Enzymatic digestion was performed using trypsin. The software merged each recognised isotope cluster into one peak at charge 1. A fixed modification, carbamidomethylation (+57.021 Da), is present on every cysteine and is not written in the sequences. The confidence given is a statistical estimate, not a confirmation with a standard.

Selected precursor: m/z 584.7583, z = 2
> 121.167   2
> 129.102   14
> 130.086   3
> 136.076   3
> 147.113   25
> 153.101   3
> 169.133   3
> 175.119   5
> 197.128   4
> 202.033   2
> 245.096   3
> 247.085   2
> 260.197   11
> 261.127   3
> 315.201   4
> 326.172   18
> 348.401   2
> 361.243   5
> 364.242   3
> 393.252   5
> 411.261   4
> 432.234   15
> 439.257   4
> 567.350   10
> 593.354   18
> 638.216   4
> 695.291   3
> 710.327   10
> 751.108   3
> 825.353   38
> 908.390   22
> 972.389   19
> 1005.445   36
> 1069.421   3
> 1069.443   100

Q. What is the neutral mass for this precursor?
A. 1167.502 Da = 2 × (m/z − 1.00728).

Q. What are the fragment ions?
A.
- 136.076: Imm-Y
- 169.133: a2+
- 175.119: y1+
- 197.128: b2+
- 245.096: internal PM(ox)
- 432.234: y3+
- 638.216: internal PM(ox)DYD
- 710.327: y5+
- 825.353: y6+
- 908.390: y7-CH4SO+
- 972.389: y7+
- 1005.445: y8-CH4SO+
- 1069.443: y8+

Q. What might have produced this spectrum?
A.
1) VPM(ox)DYDWAR (0.99)

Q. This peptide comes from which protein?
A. ATP-citrate synthase (LOC118278502, A0A9R0F5G6, Spodoptera frugiperda), residues 816 to 824 (other genes whose proteins hold it: 2).